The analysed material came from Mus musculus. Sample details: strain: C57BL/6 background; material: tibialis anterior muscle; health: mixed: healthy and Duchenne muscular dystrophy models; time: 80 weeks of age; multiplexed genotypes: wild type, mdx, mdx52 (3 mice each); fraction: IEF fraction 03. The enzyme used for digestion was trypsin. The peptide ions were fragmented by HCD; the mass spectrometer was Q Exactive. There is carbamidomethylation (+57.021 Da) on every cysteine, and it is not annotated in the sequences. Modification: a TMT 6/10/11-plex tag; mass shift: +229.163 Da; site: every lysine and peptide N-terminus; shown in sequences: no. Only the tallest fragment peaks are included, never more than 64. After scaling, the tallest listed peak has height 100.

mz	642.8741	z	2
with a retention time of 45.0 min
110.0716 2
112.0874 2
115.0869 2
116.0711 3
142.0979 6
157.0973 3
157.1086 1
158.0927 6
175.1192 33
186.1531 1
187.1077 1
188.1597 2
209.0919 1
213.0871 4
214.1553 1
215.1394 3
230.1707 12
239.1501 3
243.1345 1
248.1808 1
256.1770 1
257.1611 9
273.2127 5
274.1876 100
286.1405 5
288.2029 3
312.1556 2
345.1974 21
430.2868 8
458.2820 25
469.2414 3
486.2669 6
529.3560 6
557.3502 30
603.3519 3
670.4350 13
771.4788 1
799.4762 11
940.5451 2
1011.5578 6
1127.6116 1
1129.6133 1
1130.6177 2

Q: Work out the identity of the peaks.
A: y1 at 175.1192, y2 at 274.1876, y4 at 486.2669, y8 at 940.5451, b1 at 345.1974, b2 at 458.2820, b3 at 557.3502, b4 at 670.4350, b5 at 799.4762, b7 at 1011.5578, y1-H2O at 157.1086, y1-NH3 at 158.0927, y2-H2O at 256.1770, y2-NH3 at 257.1611, y4-NH3 at 469.2414, a2 at 430.2868, a3 at 529.3560, a5 at 771.4788, int. PD at 213.0871, int. IE-CO at 215.1394, int. IE at 243.1345, int. PDV at 312.1556, imm(R-NH3) at 112.0874, cleaved tag at 230.1707

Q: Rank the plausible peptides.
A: DLVIEPDVR (confidence 99%)

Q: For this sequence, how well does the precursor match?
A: +3.8 ppm, based on a calculated m/z of 642.8717.